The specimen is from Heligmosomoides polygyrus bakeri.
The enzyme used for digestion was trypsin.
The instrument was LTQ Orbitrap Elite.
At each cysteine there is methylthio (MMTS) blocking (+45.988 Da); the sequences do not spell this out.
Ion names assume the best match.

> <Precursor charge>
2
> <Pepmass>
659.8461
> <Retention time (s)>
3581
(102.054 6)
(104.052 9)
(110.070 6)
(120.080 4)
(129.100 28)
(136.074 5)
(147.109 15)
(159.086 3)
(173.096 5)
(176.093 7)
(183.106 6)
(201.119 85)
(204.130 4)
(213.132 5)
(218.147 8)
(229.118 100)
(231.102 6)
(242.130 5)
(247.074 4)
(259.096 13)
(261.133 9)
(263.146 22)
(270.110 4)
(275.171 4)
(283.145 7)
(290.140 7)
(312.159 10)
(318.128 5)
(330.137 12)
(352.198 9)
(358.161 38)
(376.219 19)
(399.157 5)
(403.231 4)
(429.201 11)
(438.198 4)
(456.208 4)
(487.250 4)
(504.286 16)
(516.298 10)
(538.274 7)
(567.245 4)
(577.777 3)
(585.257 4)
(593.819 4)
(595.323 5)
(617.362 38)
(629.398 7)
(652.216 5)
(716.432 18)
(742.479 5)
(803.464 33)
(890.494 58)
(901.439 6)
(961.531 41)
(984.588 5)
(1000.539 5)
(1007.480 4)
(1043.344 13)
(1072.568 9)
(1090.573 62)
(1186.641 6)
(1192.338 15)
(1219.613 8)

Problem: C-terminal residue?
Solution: That is lysine (K).

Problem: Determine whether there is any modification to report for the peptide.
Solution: No.

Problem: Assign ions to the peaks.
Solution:
102.05,immonium E
218.15,y2
229.12,b2
358.16,b3
376.22,y4
429.20,b4
487.25,y5-NH3
585.26,b6-H2O
617.36,y6
716.43,y7
803.46,y8
890.49,y9
961.53,y10
1072.57,y11-H2O
1090.57,y11
1219.61,y12

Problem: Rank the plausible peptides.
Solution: VEEASSVLQSAAK
Conf.: 99%

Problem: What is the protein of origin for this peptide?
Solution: Polyadenylate-binding protein (HPBE_LOCUS10445, A0A3P7YBD5), residues 522 to 534.

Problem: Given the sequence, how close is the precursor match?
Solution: Using the theoretical m/z of 659.8461, one obtains an error of 0.0 ppm.

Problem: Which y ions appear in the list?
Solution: y2, y4, y6, y7, y8, y9, y10, y11 and y12.

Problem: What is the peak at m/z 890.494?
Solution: What appears at m/z 890.494 is y9, namely the last 9 residues (SSVLQSAAK), charge 1+.